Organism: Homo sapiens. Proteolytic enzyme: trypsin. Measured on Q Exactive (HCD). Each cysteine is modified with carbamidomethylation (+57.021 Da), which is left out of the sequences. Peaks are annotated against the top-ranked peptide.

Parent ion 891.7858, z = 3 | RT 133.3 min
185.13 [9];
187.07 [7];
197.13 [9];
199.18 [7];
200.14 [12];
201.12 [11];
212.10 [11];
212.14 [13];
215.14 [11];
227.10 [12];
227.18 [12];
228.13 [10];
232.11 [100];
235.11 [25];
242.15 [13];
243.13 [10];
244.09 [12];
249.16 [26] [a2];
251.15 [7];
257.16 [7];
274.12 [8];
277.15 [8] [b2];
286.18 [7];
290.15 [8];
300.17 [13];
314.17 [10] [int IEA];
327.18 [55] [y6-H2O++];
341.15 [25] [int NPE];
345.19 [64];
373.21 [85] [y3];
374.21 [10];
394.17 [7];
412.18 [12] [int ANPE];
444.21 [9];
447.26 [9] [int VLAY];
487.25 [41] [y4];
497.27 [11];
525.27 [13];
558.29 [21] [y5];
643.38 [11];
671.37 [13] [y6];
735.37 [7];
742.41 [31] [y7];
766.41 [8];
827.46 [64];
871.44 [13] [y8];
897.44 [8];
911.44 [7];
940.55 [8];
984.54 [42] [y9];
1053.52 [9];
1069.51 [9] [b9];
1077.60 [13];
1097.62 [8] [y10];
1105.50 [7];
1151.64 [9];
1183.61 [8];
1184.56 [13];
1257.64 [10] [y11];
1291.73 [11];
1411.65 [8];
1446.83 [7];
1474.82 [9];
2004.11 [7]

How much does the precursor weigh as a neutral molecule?
2672.336 Da, obtained as 3 × (m/z − 1.00728).

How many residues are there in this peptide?
It has 23 residues.

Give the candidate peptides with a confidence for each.
YLTSLNYDVLAYCIIEALANPEK (very strong)

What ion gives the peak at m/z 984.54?
m/z 984.54 is labelled y9, which refers to the last 9 residues (IEALANPEK), charge 1+.

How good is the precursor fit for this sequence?
Theory gives m/z 891.7875; the error is then -1.9 ppm.